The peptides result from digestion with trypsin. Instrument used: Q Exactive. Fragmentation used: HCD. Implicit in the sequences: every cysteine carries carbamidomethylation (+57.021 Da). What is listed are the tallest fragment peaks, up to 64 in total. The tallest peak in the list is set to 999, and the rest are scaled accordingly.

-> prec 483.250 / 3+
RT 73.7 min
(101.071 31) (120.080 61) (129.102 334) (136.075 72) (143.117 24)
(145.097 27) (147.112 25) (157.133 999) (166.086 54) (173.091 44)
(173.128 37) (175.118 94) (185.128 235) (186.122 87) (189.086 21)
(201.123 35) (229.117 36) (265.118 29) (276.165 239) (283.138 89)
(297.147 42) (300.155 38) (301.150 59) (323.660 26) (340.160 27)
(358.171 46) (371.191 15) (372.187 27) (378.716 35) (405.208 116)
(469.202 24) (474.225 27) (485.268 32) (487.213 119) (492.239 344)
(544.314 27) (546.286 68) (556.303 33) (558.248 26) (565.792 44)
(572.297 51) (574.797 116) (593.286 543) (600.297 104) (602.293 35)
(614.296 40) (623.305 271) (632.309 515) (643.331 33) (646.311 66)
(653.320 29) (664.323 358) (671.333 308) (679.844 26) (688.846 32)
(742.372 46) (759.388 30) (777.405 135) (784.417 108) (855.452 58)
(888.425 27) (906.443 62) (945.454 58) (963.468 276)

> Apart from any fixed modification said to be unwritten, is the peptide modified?
No, none to report.

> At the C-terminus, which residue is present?
R = arginine.

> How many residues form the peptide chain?
It contains 14 residues.

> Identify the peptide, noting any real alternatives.
AIDGKGEIATSETR - 99%

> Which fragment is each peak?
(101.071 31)[n/a] (120.080 61)[n/a] (129.102 334)[n/a] (136.075 72)[n/a] (143.117 24)[n/a]
(145.097 27)[AT-CO internal] (147.112 25)[n/a] (157.133 999)[a2] (166.086 54)[n/a] (173.091 44)[AT internal]
(173.128 37)[n/a] (175.118 94)[y1] (185.128 235)[b2] (186.122 87)[GK internal] (189.086 21)[TS internal]
(201.123 35)[ID-CO internal] (229.117 36)[ID internal] (265.118 29)[n/a] (276.165 239)[y2] (283.138 89)[n/a]
(297.147 42)[y5(2+)] (300.155 38)[b3] (301.150 59)[DGK internal] (323.660 26)[y6-H2O(2+)] (340.160 27)[n/a]
(358.171 46)[DGKG internal] (371.191 15)[GEIA internal] (372.187 27)[GKGE internal] (378.716 35)[n/a] (405.208 116)[y3]
(469.202 24)[n/a] (474.225 27)[y4-H2O] (485.268 32)[b5] (487.213 119)[n/a] (492.239 344)[y4]
(544.314 27)[n/a] (546.286 68)[y10(2+)] (556.303 33)[n/a] (558.248 26)[n/a] (565.792 44)[y11-H2O(2+)]
(572.297 51)[n/a] (574.797 116)[y11(2+)] (593.286 543)[y5] (600.297 104)[n/a] (602.293 35)[n/a]
(614.296 40)[n/a] (623.305 271)[y12-H2O(2+)] (632.309 515)[y12(2+)] (643.331 33)[n/a] (646.311 66)[y6-H2O]
(653.320 29)[b7-H2O] (664.323 358)[y6] (671.333 308)[b7] (679.844 26)[y13-H2O(2+)] (688.846 32)[y13(2+)]
(742.372 46)[n/a] (759.388 30)[n/a] (777.405 135)[y7] (784.417 108)[b8] (855.452 58)[b9]
(888.425 27)[n/a] (906.443 62)[y8] (945.454 58)[y9-H2O] (963.468 276)[y9]

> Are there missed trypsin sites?
Missed cleavage count: 1; located after K5.